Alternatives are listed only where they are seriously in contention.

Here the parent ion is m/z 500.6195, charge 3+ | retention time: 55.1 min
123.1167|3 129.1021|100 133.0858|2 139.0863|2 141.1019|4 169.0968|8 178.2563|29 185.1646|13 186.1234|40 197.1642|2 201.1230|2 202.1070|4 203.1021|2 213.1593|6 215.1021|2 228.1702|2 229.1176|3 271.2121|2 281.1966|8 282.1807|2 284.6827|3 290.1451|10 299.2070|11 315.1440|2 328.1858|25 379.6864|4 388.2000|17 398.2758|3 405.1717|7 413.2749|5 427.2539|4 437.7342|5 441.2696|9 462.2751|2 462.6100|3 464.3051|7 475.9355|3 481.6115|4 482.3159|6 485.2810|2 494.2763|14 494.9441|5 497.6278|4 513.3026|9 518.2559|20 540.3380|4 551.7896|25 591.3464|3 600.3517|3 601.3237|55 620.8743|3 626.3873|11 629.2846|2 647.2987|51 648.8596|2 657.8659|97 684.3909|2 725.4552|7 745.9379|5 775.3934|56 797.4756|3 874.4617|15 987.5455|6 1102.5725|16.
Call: GKIVDLVKELDRD [0.99]
Elemental formula: C65H114N18O22
Theoretical neutral mass: 1498.8355 Da
Mass error: +0.8 ppm
Share of listed intensity explained: 75%
Backbone bonds with an ion: 11 of 12
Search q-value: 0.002
Species: Homo sapiens
Ion assignments: b3-H2O++ (141.1019), b2-NH3 (169.0968), int. IV-CO (185.1646), b2 (186.1234), int. DL-CO (201.1230), int. IV (213.1593), int. VD (215.1021), int. VK (228.1702), int. DL (229.1176), a3 (271.2121), b3-H2O (281.1966), b3-NH3 (282.1807), y2 (290.1451), b3 (299.2070), y5-H2O++ (315.1440), int. IVD (328.1858), y6-NH3++ (379.6864), y6++ (388.2000), b4 (398.2758), y3 (405.1717), int. VDLV (427.2539), y7++ (437.7342), int. IVDL (441.2696), y12+++ (481.6115), y8++ (494.2763), p-NH3+++ (494.9441), b5 (513.3026), y4 (518.2559), y9++ (551.7896), y10++ (601.3237), b6 (626.3873), y5-H2O (629.2846), y5 (647.2987), y11-H2O++ (648.8596), y11++ (657.8659), b7 (725.4552), y6 (775.3934), y7 (874.4617), y8 (987.5455), y9 (1102.5725)

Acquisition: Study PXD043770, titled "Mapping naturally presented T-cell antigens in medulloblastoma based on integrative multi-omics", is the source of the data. Sample from Homo sapiens. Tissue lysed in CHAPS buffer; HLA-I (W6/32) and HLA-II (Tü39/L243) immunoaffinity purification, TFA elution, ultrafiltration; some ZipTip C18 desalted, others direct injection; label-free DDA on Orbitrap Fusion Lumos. The sample: material: brain tumor tissue; clinical group: medulloblastoma; extract: HLA class II immunoprecipitation (Tü39 and L243). A protease was not used on the sample before the peptides were measured. Acquisition: HCD on Orbitrap Fusion Lumos.